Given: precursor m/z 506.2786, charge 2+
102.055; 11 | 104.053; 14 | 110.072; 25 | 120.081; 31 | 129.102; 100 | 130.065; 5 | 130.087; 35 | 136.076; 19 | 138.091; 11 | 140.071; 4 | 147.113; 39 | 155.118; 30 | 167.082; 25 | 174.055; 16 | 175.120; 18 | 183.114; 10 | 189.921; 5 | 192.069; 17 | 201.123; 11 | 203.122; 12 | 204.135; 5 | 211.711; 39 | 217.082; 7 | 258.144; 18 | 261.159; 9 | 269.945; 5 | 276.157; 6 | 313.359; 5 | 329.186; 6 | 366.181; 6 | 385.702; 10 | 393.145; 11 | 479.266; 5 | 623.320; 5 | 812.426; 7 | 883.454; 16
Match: KAEFFIEK (prob. 99%)
PTMs: none
Mass error: -1.0 ppm
Observed mass: 1010.543 Da
Order not shown by the fragments: none
Identified fragments:
102.055; 11 (E immonium) | 104.053; 14 (?) | 110.072; 25 (?) | 120.081; 31 (F immonium) | 129.102; 100 (y1-H2O) | 130.065; 5 (?) | 130.087; 35 (y1-NH3) | 136.076; 19 (?) | 138.091; 11 (?) | 140.071; 4 (?) | 147.113; 39 (y1) | 155.118; 30 (?) | 167.082; 25 (?) | 174.055; 16 (?) | 175.120; 18 (?) | 183.114; 10 (b2-NH3) | 189.921; 5 (?) | 192.069; 17 (?) | 201.123; 11 (?) | 203.122; 12 (?) | 204.135; 5 (?) | 211.711; 39 (?) | 217.082; 7 (?) | 258.144; 18 (y2-H2O) | 261.159; 9 (?) | 269.945; 5 (?) | 276.157; 6 (y2) | 313.359; 5 (?) | 329.186; 6 (b3) | 366.181; 6 (?) | 385.702; 10 (?) | 393.145; 11 (?) | 479.266; 5 (?) | 623.320; 5 (b5) | 812.426; 7 (y6) | 883.454; 16 (y7)

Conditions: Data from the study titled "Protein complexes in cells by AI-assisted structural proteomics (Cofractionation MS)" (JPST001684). Sample source (organism): Bacillus subtilis subsp. subtilis str. 168. Sample conditions: strain: 168. Protease used: trypsin. Note that the instrument was Q Exactive.